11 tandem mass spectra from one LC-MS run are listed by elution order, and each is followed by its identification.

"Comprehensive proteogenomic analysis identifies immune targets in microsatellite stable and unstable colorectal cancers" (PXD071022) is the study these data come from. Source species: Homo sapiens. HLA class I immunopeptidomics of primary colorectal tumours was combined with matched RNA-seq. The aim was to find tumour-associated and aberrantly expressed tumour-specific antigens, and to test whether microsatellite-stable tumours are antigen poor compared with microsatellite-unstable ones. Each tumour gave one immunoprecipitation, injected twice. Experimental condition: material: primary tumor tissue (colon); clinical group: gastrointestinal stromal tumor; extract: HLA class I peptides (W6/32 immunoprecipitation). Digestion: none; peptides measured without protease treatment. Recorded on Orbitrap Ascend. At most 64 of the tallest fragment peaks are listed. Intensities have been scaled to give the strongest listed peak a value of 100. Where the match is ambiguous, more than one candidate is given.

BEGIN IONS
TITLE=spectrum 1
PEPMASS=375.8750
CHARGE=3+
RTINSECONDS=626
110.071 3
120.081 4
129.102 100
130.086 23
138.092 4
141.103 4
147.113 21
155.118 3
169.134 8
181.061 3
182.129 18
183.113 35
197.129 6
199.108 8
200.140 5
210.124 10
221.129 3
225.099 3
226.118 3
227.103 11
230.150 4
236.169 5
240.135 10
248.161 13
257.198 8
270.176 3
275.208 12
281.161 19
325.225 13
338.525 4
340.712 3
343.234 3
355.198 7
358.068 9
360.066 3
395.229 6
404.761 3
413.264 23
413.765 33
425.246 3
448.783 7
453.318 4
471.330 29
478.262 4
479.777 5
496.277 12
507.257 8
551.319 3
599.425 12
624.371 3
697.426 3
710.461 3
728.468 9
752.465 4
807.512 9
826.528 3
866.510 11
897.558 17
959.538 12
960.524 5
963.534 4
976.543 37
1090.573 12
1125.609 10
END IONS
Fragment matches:
- 120.081: imm. F
- 129.102: y1-18
- 130.086: y1-17
- 147.113: y1
- 230.150: y2-18
- 248.161: y2
- 395.229: y3
- 425.246: y7-17^2+
- 478.262: y4-18
- 496.277: y4
- 624.371: y5
- 752.465: y6
- 866.510: y7
- 1125.609: parent
Proposed peptides: {"MQNKKTFTK": "firm"}
Bonds covered: 7 of 8 | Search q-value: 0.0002 | Protein's organism: Homo sapiens

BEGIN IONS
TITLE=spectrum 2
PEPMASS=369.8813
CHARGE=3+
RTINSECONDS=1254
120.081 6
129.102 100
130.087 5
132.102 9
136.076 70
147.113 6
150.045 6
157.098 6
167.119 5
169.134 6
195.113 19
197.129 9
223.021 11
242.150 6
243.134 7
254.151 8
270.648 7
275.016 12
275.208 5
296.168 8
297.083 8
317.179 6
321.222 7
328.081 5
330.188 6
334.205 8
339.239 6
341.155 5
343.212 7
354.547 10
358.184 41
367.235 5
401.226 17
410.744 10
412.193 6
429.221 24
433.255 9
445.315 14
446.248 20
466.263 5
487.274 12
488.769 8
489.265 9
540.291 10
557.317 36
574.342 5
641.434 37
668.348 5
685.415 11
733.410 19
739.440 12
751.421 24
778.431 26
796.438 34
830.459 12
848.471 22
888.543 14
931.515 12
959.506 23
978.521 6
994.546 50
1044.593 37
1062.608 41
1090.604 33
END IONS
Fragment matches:
- 132.102: y1
- 136.076: imm. Y
- 242.150: y2-18
- 243.134: y2-17
- 270.648: b5-17^2+
- 330.188: a3
- 334.205: b6-18^2+
- 341.155: b3-17
- 343.212: b6^2+
- 358.184: b3
- 401.226: a4
- 412.193: b4-17
- 429.221: b4
- 488.769: b8^2+
- 489.265: b8^2+ isotope
- 540.291: b5-17
- 557.317: b5
- 685.415: b6
- 830.459: b7-18
- 848.471: b7
- 959.506: b8-17
Proposed peptides: {"RSNAKKYQL": "firm"}
Bonds covered: 6 of 8 | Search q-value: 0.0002 | Protein's organism: Homo sapiens

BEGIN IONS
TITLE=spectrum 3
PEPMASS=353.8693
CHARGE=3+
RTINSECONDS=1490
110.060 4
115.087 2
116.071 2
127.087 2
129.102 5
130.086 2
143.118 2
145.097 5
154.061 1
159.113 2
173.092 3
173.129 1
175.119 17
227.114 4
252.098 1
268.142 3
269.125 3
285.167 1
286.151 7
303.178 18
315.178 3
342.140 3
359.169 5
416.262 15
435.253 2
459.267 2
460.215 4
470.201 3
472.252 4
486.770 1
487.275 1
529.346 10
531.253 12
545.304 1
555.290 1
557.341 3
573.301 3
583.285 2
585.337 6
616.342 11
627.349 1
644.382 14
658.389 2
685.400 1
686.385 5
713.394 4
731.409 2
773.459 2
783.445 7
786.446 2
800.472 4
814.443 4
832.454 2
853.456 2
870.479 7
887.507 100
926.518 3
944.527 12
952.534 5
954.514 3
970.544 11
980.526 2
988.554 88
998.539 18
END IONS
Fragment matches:
- 145.097: a2
- 173.092: b2
- 175.119: y1
- 285.167: y2-18
- 286.151: y2-17
- 303.178: y2
- 359.169: SRD internal
- 416.262: y3
- 435.253: y7-18^2+
- 460.215: TSRD internal
- 472.252: SRDI internal
- 529.346: y4
- 531.253: b5
- 627.349: y5-17
- 783.445: y6-17
- 800.472: y6
- 870.479: y7-17
- 887.507: y7
- 970.544: y8-18
- 988.554: y8
Proposed peptides: {"ATSRDIIQR": "firm"}
Bonds covered: 7 of 8 | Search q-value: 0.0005 | Protein's organism: Homo sapiens

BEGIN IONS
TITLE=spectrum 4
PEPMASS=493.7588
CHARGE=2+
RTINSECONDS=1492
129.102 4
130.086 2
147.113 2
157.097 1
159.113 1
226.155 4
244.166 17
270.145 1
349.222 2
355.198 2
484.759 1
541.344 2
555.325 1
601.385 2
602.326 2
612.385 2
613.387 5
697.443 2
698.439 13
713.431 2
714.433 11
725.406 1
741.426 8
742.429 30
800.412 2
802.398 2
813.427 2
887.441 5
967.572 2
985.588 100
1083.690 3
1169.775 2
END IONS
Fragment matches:
- 129.102: y1-18
- 130.086: y1-17
- 147.113: y1
- 159.113: a2
- 484.759: parent-18^2+
- 555.325: y5
- 800.412: y7
- 887.441: y8
Proposed peptides: {"VSNMVHTAK": "good", "VGQMVNNPK": "speculative"}
Bonds covered: 4 of 8 | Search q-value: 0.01 | Protein's organism: Homo sapiens

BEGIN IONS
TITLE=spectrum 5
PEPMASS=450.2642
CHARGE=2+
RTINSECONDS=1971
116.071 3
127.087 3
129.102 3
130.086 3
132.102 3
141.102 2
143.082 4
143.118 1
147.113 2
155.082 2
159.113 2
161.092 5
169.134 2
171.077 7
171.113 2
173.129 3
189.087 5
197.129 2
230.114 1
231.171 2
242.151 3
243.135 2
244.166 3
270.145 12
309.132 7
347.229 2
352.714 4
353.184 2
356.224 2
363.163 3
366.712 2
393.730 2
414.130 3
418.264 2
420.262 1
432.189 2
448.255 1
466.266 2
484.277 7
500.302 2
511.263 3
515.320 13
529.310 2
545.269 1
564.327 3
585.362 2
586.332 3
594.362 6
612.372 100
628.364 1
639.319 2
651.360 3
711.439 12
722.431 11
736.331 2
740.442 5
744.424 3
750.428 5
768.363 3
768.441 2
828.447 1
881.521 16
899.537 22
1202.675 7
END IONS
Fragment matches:
- 129.102: y1-18
- 130.086: y1-17
- 147.113: y1
- 161.092: a2
- 169.134: VP-28 internal
- 171.077: b2-18
- 189.087: b2
- 197.129: VP internal
- 270.145: b3-18
- 347.229: y3
- 353.184: PPAS internal
- 356.224: y7^2+
- 418.264: y4
- 466.266: PPASL internal
- 515.320: y5
- 594.362: y6-18
- 612.372: y6
- 711.439: y7
Proposed peptides: {"STVPPASLK": "firm"}
Bonds covered: 6 of 8 | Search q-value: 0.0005 | Protein's organism: Homo sapiens

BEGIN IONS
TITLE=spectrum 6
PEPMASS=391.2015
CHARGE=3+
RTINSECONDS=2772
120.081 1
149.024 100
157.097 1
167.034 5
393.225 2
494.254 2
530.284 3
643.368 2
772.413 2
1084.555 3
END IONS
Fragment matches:
- 120.081: imm. F
- 157.097: a2
- 393.225: y3
- 494.254: y8^2+
- 530.284: y4
- 643.368: y5
- 772.413: y6
- 1084.555: y9
Proposed peptides: {"SPSQEIHARF": "good"}
Bonds covered: 6 of 9 | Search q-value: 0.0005 | Protein's organism: Homo sapiens

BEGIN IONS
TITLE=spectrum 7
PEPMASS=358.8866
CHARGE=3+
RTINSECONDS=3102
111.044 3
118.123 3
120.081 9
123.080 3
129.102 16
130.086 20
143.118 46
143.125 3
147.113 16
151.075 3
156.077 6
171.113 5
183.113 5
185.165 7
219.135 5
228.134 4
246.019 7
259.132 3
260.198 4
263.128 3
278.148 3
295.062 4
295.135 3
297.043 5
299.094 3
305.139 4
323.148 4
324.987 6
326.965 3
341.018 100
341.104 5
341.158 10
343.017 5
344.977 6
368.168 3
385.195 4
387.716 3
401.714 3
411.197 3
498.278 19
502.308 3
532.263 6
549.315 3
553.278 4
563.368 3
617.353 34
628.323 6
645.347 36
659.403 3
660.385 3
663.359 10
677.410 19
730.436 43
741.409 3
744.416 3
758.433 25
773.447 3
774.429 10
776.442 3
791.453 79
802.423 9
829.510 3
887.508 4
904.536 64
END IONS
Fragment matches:
- 120.081: imm. F
- 129.102: y1-18
- 130.086: y1-17
- 143.118: a2
- 147.113: y1
- 171.113: b2
- 260.198: y2
- 385.195: NNR internal
- 387.716: y6-17^2+
- 498.278: LNNR internal
- 502.308: y8^2+
- 532.263: NNRF internal
- 563.368: y4
- 660.385: y5-17
- 677.410: y5
- 774.429: y6-17
- 791.453: y6
- 887.508: y7-17
- 904.536: y7
Proposed peptides: {"AVLNNRFIK": "firm"}
Bonds covered: 7 of 8 | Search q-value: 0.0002 | Protein's organism: Homo sapiens

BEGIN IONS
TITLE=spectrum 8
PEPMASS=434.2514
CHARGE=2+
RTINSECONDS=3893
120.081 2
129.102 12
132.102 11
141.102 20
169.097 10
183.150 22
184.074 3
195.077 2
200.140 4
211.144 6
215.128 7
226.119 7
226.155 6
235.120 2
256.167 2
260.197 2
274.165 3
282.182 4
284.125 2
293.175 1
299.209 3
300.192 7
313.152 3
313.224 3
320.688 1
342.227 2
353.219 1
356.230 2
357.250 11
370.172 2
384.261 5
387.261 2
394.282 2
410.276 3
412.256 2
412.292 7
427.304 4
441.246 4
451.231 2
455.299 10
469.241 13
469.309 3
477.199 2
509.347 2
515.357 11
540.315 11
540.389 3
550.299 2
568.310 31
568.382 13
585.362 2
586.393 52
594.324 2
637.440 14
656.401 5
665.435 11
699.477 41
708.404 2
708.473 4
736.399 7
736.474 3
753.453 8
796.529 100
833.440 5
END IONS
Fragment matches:
- 132.102: y1
- 195.077: b2-17
- 260.197: y2
- 357.250: y3
- 585.362: y5
- 656.401: y6
- 708.404: a7
- 736.399: b7
- 753.453: y7
Proposed peptides: {"NPADLPKL": "good"}
Bonds covered: 6 of 7 | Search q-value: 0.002 | Protein's organism: Homo sapiens
Probable co-eluting peptide: APIAKVGVL/2 at m/z 434.29, with b2 169.097, b3 282.182, b4 353.219, y4 387.261, y5 515.357, y6 586.393, y7 699.477, b8 736.474, y8 796.529

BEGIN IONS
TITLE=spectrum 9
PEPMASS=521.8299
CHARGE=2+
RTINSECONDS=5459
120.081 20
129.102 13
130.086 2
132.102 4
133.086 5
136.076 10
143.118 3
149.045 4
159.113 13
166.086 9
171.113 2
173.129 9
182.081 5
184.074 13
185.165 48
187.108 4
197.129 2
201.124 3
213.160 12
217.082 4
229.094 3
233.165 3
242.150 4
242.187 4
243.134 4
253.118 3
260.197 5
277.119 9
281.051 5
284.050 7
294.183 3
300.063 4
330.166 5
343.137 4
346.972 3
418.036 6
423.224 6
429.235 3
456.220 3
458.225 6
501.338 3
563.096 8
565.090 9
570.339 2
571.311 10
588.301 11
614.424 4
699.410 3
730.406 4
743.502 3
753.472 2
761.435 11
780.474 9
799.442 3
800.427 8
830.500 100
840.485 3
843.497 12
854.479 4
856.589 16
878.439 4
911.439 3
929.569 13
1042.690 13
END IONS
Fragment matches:
- 132.102: y1
- 185.165: a2
- 213.160: b2
- 242.187: y2-18
- 260.197: y2
- 330.166: SEL internal
- 429.235: b4
- 458.225: SELQ internal
- 501.338: y4
- 614.424: y5
- 830.500: y7
- 929.569: y8
Proposed peptides: {"IVSELQLKL": "firm"}
Bonds covered: 6 of 8 | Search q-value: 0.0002 | Protein's organism: Homo sapiens

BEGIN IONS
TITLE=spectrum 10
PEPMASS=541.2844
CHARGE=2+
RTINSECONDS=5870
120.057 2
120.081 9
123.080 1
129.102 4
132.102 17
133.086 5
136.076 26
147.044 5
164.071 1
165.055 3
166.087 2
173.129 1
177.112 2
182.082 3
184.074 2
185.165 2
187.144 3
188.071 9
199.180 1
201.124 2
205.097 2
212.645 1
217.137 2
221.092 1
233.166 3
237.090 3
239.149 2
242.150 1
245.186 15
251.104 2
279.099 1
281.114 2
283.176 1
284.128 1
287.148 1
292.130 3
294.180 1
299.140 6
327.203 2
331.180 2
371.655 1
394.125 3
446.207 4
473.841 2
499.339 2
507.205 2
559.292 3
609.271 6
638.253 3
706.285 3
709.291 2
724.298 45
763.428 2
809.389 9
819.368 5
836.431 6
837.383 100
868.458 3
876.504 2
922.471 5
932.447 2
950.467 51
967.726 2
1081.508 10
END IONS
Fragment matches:
- 132.102: y1
- 136.076: imm. Y
- 245.186: y2
- 251.104: DY-28 internal
- 279.099: DY internal
- 331.180: b3
- 394.125: DYD internal
- 446.207: b4
- 507.205: DYDL internal
- 609.271: b5
- 706.285: b6-18
- 724.298: b6
- 809.389: a7
- 819.368: b7-18
- 837.383: b7
- 922.471: a8
- 932.447: b8-18
- 950.467: b8
Proposed peptides: {"KAMDYDLLL": "firm"}
Bonds covered: 6 of 8 | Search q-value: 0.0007 | Protein's organism: Homo sapiens

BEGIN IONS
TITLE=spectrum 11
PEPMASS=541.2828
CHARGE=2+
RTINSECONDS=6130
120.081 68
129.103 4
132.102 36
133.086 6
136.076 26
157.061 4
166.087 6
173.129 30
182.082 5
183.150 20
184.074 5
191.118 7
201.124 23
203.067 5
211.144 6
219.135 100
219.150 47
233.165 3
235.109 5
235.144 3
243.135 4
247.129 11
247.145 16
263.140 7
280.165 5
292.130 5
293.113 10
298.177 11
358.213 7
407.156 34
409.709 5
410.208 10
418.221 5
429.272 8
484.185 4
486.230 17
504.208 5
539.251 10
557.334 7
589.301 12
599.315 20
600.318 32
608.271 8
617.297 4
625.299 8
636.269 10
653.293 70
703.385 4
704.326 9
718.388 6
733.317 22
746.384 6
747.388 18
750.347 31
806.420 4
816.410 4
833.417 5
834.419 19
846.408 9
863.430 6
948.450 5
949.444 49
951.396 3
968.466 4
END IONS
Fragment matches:
- 120.081: imm. F
- 132.102: y1
- 136.076: imm. Y
- 183.150: PI-28 internal
- 201.124: y2-18
- 211.144: PI internal
- 219.135: y2
- 219.150: a2
- 235.144: VY-28 internal
- 247.145: b2
- 263.140: VY internal
- 280.165: PIS-18 internal
- 293.113: YE internal
- 298.177: PIS internal
- 407.156: YEN internal
- 410.208: b3
- 429.272: y4
- 504.208: YENP internal
- 539.251: b4
- 625.299: a5
- 636.269: b5-17
- 653.293: b5
- 733.317: b6-17
- 750.347: b6
- 846.408: b7-17
- 863.430: b7
Proposed peptides: {"FVYENPISL": "firm"}
Bonds covered: 7 of 8 | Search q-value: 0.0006 | Protein's organism: Homo sapiens